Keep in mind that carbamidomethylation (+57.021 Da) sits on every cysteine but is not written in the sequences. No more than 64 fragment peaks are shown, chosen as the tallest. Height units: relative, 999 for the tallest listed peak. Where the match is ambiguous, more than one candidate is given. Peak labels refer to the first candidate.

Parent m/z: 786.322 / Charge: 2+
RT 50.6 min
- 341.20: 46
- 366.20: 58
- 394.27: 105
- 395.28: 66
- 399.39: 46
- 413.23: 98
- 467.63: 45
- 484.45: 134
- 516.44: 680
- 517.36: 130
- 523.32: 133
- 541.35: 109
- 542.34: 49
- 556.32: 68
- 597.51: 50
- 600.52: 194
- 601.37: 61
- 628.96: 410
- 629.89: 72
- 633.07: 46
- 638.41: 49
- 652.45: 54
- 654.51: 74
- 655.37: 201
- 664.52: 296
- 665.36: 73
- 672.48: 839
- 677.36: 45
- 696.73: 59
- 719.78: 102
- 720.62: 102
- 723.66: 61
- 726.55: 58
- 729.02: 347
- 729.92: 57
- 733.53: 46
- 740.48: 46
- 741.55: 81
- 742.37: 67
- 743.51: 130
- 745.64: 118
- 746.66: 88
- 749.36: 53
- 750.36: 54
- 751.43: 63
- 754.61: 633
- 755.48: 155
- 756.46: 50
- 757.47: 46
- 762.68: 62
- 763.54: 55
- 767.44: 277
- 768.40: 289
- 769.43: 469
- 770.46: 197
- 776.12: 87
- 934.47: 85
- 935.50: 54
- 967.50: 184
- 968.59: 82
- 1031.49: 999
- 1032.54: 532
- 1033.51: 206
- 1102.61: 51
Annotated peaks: y8 (1031.49) | y8^2+ (516.44) | y8 iso1 (1032.54) | y11^2+ (628.96) | y13^2+ (729.02) | y12^2+ (664.52) | y10^2+ (600.52) | b6-H2O (523.32) | b6 (541.35) | y7 (934.47) | y7 iso1 (935.50) | y9 (1102.61) | b6 iso1 (542.34) | b7 (638.41) | y3 (399.39) | y5 (677.36)
Top candidate: DEAGPAPPCMM[+15.9949]HSR - 50% or DEAGPAPPCM[+15.9949]MHSR - 45%
The fragments leave the site open.
Protein: Tubulointerstitial nephritis antigen-like (TINAGL1, Q9GZM7)
Residues: 301-314
Organism: Homo sapiens

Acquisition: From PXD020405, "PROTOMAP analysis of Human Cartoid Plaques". Sample organism: Homo sapiens. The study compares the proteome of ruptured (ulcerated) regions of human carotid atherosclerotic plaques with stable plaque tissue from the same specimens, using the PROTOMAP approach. Recorded for this sample: material: carotid atherosclerotic plaque tissue; clinical group: carotid atherosclerosis; method: SDS-PAGE in-gel tryptic digest, label-free LC-MS/MS; fraction: gel band 11. Proteins were cut into peptides with trypsin. Fragmentation: CID. Fragments were measured at unit resolution, so match them within 0.5 m/z.